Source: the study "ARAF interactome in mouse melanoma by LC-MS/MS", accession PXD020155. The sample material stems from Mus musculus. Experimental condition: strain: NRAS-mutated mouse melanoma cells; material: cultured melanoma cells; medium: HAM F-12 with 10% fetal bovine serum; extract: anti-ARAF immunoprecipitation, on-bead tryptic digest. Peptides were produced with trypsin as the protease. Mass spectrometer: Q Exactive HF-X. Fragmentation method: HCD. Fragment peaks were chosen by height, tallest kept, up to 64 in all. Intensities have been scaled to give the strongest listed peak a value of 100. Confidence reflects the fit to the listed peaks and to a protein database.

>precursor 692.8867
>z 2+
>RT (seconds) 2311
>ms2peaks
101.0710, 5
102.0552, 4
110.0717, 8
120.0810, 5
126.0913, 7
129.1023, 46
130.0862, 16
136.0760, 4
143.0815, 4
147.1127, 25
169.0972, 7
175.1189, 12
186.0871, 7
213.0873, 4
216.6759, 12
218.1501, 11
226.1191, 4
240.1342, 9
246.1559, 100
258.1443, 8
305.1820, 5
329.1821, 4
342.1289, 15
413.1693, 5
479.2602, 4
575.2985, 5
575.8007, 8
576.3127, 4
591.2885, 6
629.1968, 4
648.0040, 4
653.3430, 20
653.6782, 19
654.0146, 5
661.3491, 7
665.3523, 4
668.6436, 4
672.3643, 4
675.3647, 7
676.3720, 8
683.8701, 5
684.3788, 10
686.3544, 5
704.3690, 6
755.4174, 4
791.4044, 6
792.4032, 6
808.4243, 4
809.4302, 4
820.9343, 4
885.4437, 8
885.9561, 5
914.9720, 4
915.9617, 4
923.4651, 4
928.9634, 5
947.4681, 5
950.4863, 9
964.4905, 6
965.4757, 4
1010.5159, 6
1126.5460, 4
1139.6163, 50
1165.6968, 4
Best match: AASGALRNLAVDAR
Confidence: tentative
Runners-up: none close
Observed mass: 1383.759 Da
What each peak is: 175.12 y1 | 246.16 y2 | 143.08 b2 | 1139.62 b12 | 305.18 b7-H2O 2+ | 683.87 precursor-H2O 2+ | 684.38 precursor-NH3 2+ | 329.18 internal-SGAL